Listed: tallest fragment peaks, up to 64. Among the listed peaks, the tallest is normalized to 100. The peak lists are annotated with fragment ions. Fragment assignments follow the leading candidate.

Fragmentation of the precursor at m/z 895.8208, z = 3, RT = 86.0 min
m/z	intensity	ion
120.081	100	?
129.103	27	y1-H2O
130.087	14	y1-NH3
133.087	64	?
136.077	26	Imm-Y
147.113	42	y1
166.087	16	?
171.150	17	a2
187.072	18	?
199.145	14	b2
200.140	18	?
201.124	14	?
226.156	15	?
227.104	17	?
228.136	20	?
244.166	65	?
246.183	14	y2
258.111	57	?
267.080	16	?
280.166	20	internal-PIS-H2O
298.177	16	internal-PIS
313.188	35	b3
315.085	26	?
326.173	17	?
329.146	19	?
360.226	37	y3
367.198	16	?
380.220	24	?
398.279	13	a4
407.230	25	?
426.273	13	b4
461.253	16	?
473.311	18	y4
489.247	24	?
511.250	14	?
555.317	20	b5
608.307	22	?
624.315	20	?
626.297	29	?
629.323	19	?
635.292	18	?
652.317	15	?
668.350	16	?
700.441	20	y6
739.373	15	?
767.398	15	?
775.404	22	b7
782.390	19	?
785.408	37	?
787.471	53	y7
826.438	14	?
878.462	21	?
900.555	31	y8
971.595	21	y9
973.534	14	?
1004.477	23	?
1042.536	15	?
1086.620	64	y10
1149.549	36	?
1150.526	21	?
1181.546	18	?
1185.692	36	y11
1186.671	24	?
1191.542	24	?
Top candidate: VVNIEGYGNGPISSLVDALSNLLNVK (prob. 0.99)
Monoisotopic mass: 2684.4385 Da
Precursor error: +0.8 ppm
Intensity explained: 36%
Cleavages seen: 15 of 25
From protein: 2-isopropylmalate synthase 2, mitochondrial (LEU9, Q12166)

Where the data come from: organism=Saccharomyces cerevisiae. Conditions of this sample: material: mitochondria; method: Orbitrap Exploris 480, DDA positive mode. Proteins were cut into peptides with trypsin.